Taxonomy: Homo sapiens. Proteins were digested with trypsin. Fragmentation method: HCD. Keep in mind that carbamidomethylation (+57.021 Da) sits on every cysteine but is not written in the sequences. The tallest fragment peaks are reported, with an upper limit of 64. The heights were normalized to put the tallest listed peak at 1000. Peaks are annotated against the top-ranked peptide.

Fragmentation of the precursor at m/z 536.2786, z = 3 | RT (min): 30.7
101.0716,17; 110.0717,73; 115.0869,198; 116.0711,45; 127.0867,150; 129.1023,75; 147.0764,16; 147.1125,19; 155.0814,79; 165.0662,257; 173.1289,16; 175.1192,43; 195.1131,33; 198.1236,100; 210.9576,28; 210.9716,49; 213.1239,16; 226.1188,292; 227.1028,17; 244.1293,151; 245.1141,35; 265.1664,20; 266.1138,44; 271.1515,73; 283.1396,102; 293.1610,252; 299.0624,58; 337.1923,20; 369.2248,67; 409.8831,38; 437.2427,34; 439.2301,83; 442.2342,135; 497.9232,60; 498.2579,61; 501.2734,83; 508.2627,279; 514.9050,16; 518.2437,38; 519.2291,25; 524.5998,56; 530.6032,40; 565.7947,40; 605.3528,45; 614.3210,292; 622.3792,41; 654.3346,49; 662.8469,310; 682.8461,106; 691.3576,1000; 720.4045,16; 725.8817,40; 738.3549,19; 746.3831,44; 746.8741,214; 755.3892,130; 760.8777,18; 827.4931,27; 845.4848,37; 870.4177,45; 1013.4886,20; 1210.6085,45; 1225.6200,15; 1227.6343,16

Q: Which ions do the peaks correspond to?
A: 175.1192 y1 +R, 369.2248 y3 +PP, 622.3792 y5 +PR, 437.2427 y8++ +GGH, 501.2734 y9++ +Q, 565.7947 y10++ +Q[Deamidated], 1227.6343 y11 +P, 614.3210 y11++, 662.8469 y12++ +P, 442.2342 y12+++, 691.3576 y13++ +G, 755.3892 y14++ +Q, 226.1188 b2 +PQ, 283.1396 b3 +G, 605.3528 y5-NH3, 1210.6085 y11-NH3, 654.3346 y12-NH3++, 682.8461 y13-NH3++, 746.8741 y14-NH3++, 266.1138 b3-NH3, 198.1236 a2, 530.6032 parent-NH3+++, 127.0867 internal GP-CO, 155.0814 internal GP, 195.1131 internal PP, 227.1028 internal PQ[Deamidated], 101.0716 Imm-Q, 110.0717 Imm-H

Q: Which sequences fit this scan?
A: PQGPPQ[Deamidated]QGGHPRPPR (confidence 95%) or PQGPPQQ[Deamidated]GGHPRPPR (confidence 5%)
The doubt is over which residue is modified.